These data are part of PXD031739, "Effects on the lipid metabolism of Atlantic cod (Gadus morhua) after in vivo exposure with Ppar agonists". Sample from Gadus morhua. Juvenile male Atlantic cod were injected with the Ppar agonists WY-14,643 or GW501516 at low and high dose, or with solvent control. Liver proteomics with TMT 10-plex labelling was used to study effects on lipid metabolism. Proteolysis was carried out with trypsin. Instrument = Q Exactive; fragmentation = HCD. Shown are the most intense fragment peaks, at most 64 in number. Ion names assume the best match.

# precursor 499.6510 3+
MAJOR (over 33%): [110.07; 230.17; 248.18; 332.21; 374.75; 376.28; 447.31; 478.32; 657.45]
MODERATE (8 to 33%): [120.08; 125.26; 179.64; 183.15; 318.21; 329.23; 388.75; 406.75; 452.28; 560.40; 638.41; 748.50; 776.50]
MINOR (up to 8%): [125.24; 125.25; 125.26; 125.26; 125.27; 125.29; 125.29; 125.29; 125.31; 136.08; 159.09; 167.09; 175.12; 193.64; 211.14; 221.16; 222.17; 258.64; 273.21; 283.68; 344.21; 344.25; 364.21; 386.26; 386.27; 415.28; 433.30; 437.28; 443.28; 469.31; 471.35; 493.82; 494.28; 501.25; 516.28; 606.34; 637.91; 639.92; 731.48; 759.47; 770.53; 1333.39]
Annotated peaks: 376.28 -> y1, 447.31 -> y2, 560.40 -> y3, 657.45 -> y4, 329.23 -> y4^2, 770.53 -> y5, 386.27 -> b1, 193.64 -> b1^2, 364.21 -> b4^2, 469.31 -> b2-64, 516.28 -> b2-17, 258.64 -> b2-17^2, 776.50 -> b5-64, 478.32 -> prec-64^3, 230.17 -> whole tag
First choice: (tmt)-RM(ox)PPIPLAK(tmt)
Confidence in the match: near certain
Mods: a TMT 6/10/11-plex tag on the N-terminus, oxidation on M2 and a TMT 6/10/11-plex tag on K9
Precursor error: -0.2 ppm
Share of listed intensity explained: 40%
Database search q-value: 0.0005
Protein match: Protein disulfide-isomerase (pdia4, A0A8C5CLM6)
Taxon: Gadus morhua
Order not shown by the fragments: M2-P4